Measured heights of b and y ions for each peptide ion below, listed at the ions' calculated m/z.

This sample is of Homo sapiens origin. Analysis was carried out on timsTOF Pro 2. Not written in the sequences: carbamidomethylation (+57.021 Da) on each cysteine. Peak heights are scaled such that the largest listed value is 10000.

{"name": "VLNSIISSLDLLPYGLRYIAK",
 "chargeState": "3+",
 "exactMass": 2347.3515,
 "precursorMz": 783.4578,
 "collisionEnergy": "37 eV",
 "peak_list": [[327.20,1014,"b3"],[414.23,1561,"b4"],[492.29,2090,"y8^2"],[527.32,1805,"b5"],[540.81,2109,"y9^2"],[597.36,2981,"y10^2"],[640.40,1420,"b6"],[653.90,2394,"y11^2"],[767.95,933,"y13^2"],[811.47,1075,"y14^2"],[814.47,1237,"b8"],[820.50,710,"y7"],[854.99,3145,"y15^2"],[911.53,10000,"y16^2"],[927.55,852,"b9"],[968.07,2434,"y17^2"],[983.57,1014,"y8"],[1011.59,2029,"y18^2"],[1042.58,426,"b10"],[1068.61,1987,"y19^2"],[1080.62,487,"y9"],[1125.15,912,"y20^2"],[1193.70,2394,"y10"]]}

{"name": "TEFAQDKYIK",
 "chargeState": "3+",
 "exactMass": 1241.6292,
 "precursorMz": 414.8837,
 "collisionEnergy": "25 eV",
 "peak_list": [[378.17,5449,"b3"],[397.72,8730,"y6^2"],[423.26,8804,"y3"],[433.24,7241,"y7^2"],[506.78,9551,"y8^2"],[551.36,9404,"y4"],[666.38,10000,"y5"],[692.29,5674,"b6"],[794.44,6343,"y6"],[865.48,8955,"y7"]]}

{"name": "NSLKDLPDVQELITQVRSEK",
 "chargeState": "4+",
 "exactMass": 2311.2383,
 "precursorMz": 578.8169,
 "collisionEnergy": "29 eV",
 "peak_list": [[363.19,2416,"y3"],[384.72,2196,"b7^2"],[424.24,5151,"y7^2"],[442.23,2375,"b8^2"],[443.26,1257,"b4"],[480.78,2375,"y8^2"],[491.76,2676,"b9^2"],[519.29,1976,"y4"],[537.32,3232,"y9^2"],[555.79,3174,"b10^2"],[558.29,3972,"b5"],[601.84,4351,"y10^2"],[618.36,4250,"y5"],[620.31,2375,"b11^2"],[665.87,3872,"y11^2"],[671.37,10000,"b6"],[715.40,1956,"y12^2"],[733.40,2435,"b13^2"],[746.42,3713,"y6"],[768.43,2056,"b7"],[772.92,1537,"y13^2"],[821.44,1517,"y14^2"],[847.46,5708,"y7"],[877.99,1757,"y15^2"],[883.45,4172,"b8"],[897.49,1118,"b16^2"],[935.50,1797,"y16^2"],[960.55,3953,"y8"],[982.52,3413,"b9"],[1019.05,1377,"b18^2"],[1073.63,2915,"y9"],[1110.58,1078,"b10"],[1239.62,539,"b11"]]}

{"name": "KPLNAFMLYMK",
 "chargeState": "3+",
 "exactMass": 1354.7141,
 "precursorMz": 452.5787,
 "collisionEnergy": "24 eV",
 "peak_list": [[226.15,7402,"b2"],[278.15,4575,"y2"],[339.24,6895,"b3"],[441.22,5366,"y3"],[453.28,5537,"b4"],[524.32,7739,"b5"],[554.30,10000,"y4"],[671.39,4519,"b6"],[685.34,6045,"y5"],[802.43,6382,"b7"],[832.41,2260,"y6"],[903.45,1130,"y7"]]}

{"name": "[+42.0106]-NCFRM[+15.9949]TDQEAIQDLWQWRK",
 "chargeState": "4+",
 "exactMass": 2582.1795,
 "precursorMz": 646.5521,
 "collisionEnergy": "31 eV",
 "peak_list": [[303.21,4890,"y2"],[309.18,6592,"y4^2"],[458.76,1957,"y6^2"],[489.29,2391,"y3"],[516.27,4819,"y7^2"],[580.30,9639,"y8^2"],[617.35,8223,"y4"],[636.85,5220,"y9^2"],[672.36,10000,"y10^2"],[736.89,8042,"y11^2"],[800.92,7173,"y12^2"],[803.43,6919,"y5"],[858.43,1449,"y13^2"],[916.52,2861,"y6"],[1031.54,3115,"y7"],[1159.60,1196,"y8"]]}

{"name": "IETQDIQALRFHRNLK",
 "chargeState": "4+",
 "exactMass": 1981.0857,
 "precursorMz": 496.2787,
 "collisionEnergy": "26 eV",
 "peak_list": [[472.24,5977,"b4"],[485.79,4143,"y7^2"],[542.33,5381,"y8^2"],[577.85,4302,"y9^2"],[587.27,2471,"b5"],[641.88,10000,"y10^2"],[698.42,5220,"y11^2"],[700.35,3665,"b6"],[755.93,9243,"y12^2"],[814.47,2430,"y6"],[819.96,2830,"y13^2"],[861.96,2549,"b14^2"]]}

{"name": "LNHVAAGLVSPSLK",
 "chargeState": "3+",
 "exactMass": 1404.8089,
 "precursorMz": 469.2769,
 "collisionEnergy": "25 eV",
 "peak_list": [[347.23,2490,"y3"],[365.19,6245,"b3"],[388.72,6938,"b8^2"],[436.27,2532,"y9^2"],[444.28,4856,"y4"],[464.26,3428,"b4"],[481.77,3591,"b10^2"],[521.32,4285,"y11^2"],[531.31,7061,"y5"],[535.30,5508,"b5"],[606.34,7920,"b6"],[630.38,10000,"y6"],[646.87,6938,"y13^2"],[663.36,3225,"b7"],[743.47,2776,"y7"],[776.44,2856,"b8"],[800.49,3469,"y8"],[875.51,2205,"b9"]]}

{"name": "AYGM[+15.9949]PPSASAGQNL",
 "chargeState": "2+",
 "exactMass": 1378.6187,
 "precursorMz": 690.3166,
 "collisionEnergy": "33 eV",
 "peak_list": [[235.11,10000,"b2"],[292.13,5796,"b3"],[439.16,7480,"b4"],[589.29,7646,"y6"],[633.27,6724,"b6"],[720.30,5044,"b7"],[791.34,8066,"b8"],[844.42,4539,"y9"],[878.37,5713,"b9"],[941.47,5630,"y10"],[949.41,3276,"b10"],[1006.43,4370,"b11"],[1134.49,756,"b12"],[1248.53,5127,"b13"]]}